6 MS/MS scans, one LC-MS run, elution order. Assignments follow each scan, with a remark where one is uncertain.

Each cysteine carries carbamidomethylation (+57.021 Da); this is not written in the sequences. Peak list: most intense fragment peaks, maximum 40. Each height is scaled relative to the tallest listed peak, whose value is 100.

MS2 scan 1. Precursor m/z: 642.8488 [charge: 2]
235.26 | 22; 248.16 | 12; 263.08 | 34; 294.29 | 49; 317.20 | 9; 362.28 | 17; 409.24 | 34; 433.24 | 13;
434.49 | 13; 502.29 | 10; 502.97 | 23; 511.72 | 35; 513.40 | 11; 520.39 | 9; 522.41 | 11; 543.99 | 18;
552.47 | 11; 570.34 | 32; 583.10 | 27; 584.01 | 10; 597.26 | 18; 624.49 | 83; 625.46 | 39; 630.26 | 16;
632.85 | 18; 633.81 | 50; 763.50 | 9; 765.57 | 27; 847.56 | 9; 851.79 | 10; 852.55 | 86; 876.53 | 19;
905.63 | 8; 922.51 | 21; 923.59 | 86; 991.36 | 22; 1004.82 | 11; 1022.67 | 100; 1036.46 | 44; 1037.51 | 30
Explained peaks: 294.29 is y(2), 409.24 is y(3), 522.41 is y(4), 765.57 is y(6), 852.55 is y(7), 923.59 is y(8), 1022.67 is y(9), 511.72 is y(9)++, 263.08 is b(2), 362.28 is b(3), 433.24 is b(4), 520.39 is b(5), 763.50 is b(7), 876.53 is b(8), 905.63 is y(8)-H2O, 502.97 is y(9)-H2O++, 502.29 is b(5)-H2O, 235.26 is a(2), 633.81 is parent-H2O++
Best hit: YVVASQDIDLR(+6.02) (prob. 0.99)
Share of listed intensity explained: 58%

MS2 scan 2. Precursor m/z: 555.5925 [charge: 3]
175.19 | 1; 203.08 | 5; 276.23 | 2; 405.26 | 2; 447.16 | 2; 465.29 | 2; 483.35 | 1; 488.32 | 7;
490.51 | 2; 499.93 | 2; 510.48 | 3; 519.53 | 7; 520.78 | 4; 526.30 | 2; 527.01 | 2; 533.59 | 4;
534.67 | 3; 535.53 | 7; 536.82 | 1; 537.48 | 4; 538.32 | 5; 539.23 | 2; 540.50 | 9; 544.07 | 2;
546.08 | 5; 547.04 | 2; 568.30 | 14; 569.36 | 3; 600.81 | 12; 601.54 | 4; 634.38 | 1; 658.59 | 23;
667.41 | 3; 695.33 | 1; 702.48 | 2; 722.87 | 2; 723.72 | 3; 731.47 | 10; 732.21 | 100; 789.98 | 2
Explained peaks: 519.53 is y(8)++, 600.81 is y(9)++, 658.59 is y(10)++, 732.21 is y(11)++, 203.08 is b(2)
Best hit: SDFDYNHLVYETR(+6.02) (prob. 0.65) / anything else (prob. 0.35)

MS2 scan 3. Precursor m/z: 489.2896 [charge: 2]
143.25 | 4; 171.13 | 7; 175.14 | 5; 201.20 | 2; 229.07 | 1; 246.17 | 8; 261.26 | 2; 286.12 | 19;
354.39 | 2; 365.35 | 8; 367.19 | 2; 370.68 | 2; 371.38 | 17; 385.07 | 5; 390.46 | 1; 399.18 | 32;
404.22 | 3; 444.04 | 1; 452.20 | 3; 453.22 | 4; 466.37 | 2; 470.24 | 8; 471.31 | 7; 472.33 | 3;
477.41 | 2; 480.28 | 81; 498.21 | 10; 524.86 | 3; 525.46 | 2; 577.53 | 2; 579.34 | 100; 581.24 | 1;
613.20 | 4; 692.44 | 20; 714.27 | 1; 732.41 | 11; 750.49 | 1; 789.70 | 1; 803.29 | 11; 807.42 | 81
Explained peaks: 365.35 is y(3), 579.34 is y(5), 692.44 is y(6), 807.42 is y(7), 404.22 is y(7)++, 171.13 is b(2), 286.12 is b(3), 399.18 is b(4), 498.21 is b(5), 613.20 is b(6), 143.25 is a(2), 470.24 is a(5)
Best hit: GIDIVDLAR(+6.02) (prob. 0.99)
Share of listed intensity explained: 62%

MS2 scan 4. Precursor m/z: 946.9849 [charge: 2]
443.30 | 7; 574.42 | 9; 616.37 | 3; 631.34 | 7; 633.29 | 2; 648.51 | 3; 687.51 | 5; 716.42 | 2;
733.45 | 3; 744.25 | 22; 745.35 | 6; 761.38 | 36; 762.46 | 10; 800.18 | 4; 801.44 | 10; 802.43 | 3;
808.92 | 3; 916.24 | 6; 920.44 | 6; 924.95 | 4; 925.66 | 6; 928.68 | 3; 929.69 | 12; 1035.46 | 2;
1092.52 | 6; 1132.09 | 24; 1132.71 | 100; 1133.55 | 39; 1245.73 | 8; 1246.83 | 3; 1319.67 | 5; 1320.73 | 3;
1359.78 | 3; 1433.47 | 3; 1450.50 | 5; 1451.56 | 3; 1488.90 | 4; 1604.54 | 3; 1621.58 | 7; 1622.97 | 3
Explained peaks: 920.44 is y(8), 1035.46 is y(9), 1132.71 is y(10), 1245.73 is y(11), 1359.78 is y(12), 1488.90 is y(13), 808.92 is y(14)++, 648.51 is b(5), 761.38 is b(6), 631.34 is b(5)-NH3, 744.25 is b(6)-NH3, 733.45 is a(6), 745.35 is b(6)-NH3 13C, 762.46 is b(6) 13C, 1133.55 is y(10) 13C, 1246.83 is y(11) 13C
Best hit: YIQENIPDLNIMGNPR(+6.02) (prob. 0.90)
Share of listed intensity explained: 65%

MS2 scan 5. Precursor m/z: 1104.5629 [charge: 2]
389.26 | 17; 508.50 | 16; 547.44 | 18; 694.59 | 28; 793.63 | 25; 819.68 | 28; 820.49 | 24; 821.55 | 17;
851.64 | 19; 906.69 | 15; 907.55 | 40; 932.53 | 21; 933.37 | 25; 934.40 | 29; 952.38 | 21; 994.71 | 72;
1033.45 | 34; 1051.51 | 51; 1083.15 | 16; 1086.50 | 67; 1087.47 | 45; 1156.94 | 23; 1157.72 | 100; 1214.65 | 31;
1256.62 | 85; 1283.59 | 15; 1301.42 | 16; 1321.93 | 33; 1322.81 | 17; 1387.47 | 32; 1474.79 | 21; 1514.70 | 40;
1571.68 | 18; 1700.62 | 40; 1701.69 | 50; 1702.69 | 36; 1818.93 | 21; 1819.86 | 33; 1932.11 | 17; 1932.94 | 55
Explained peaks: 508.50 is y(4), 793.63 is y(7), 907.55 is y(8), 994.71 is y(9), 1157.72 is y(10), 1256.62 is y(11), 1387.47 is y(12), 1474.79 is y(13), 952.38 is b(9), 1051.51 is b(10), 1214.65 is b(11), 1301.42 is b(12), 1514.70 is b(14), 1571.68 is b(15), 1700.62 is b(16), 934.40 is b(9)-H2O, 1033.45 is b(10)-H2O, 1283.59 is b(12)-H2O, 694.59 is y(6) or y(12)++, 1701.69 is b(16) 13C
Best hit: IVSAYEASMVYSNVGELIEK(+6.02) (prob. 0.99)
Share of listed intensity explained: 58%

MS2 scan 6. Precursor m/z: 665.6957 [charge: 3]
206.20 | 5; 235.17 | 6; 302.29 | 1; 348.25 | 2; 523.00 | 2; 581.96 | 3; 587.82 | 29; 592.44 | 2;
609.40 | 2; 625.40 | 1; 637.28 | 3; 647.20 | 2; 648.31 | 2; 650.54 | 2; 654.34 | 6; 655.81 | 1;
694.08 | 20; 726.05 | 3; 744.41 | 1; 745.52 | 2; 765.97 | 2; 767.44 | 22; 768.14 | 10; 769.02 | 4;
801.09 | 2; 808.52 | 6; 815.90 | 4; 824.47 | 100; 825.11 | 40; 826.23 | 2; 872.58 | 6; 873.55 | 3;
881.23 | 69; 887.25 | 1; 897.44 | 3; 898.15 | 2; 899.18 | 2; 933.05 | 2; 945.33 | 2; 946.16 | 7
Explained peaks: no ion series assigned
Best hit: none found

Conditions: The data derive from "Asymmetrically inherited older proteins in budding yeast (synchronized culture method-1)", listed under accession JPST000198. Organism(s): Saccharomyces cerevisiae. The protease here was trypsin. Which instrument? LTQ Orbitrap. Fragment tolerance: 0.5 m/z.